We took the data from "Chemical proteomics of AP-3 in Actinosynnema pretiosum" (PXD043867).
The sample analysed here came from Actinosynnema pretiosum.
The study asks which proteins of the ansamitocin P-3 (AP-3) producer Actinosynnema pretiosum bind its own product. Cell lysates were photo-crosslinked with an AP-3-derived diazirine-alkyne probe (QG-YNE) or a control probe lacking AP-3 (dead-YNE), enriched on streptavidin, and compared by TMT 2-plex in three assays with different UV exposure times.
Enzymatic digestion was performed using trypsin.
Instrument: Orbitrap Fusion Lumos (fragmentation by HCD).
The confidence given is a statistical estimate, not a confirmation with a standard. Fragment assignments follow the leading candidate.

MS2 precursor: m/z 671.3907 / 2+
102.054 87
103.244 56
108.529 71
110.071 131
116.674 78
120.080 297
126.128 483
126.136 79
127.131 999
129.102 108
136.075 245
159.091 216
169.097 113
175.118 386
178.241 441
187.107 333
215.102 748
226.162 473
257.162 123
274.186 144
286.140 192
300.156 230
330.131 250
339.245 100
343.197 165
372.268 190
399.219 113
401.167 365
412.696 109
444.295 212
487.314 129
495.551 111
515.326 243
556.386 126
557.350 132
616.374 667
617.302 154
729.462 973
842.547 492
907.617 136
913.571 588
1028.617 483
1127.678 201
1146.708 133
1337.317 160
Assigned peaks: 175.12 is y1, 274.19 is y2, 444.30 is y4, 515.33 is y5, 616.37 is y6, 729.46 is y7, 842.55 is y8, 913.57 is y9, 1028.62 is y10, 1127.68 is y11, 215.10 is b2, 257.16 is y2-NH3, 187.11 is a2, 286.14 is internal VDA, 300.16 is internal DAL, 330.13 is internal DVD, 343.20 is internal ITAG, 401.17 is internal DVDA
Match: VDVDALITAGLVR
Reliability: confident
Monoisotopic mass: 1340.7664 Da
Error: +0.4 ppm
Matched intensity: 55%
Cleavages seen: 10 of 12
Protein match: Large ribosomal subunit protein uL15 (rplO, A0AA45R290)
Position in protein: 92-104
Species: Actinosynnema pretiosum
Order not fixed by the main ion series: V1-D2, G10-L11